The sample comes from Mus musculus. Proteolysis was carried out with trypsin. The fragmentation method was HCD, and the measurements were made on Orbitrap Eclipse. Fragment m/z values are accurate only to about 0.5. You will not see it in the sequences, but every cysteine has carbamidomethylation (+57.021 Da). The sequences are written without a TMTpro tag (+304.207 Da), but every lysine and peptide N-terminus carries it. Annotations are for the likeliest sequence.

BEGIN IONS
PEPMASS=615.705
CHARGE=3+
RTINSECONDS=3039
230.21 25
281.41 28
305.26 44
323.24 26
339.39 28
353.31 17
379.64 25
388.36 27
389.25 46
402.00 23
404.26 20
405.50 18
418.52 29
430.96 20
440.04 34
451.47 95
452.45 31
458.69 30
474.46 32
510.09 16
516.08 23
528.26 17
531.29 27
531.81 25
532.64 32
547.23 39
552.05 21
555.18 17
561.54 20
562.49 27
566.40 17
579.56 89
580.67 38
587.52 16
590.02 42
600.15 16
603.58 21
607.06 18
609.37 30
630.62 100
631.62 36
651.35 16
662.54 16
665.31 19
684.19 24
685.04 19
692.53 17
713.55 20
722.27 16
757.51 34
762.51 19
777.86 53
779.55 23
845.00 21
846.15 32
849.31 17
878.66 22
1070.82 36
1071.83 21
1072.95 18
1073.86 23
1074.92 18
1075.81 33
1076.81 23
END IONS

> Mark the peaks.
b1 = 418.52 | b5-H2O 2+ = 430.96 | b5 2+ = 440.04 | y1 = 451.47 | y1 iso1 = 452.45 | b6-H2O 2+ = 474.46 | y2-H2O = 561.54 | y2-NH3 = 562.49 | y2 = 579.56 | y2 iso1 = 580.67 | b3 = 630.62 | b3 iso1 = 631.62 | y3 = 692.53 | b4 = 777.86 | y4 = 779.55 | b5 = 878.66

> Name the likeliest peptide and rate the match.
LLVM(ox)TSTSLQK
Probability correct: 0.99

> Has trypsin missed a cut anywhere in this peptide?
The peptide contains none.

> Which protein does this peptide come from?
Huntingtin-interacting protein 1-related protein (Hip1r, Q9JKY5), residues 836 to 846.

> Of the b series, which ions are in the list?
b1, b3, b4 and b5.

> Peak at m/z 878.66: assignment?
For m/z 878.66, the assignment is b5: the first 5 residues (LLVMT), charge 1+.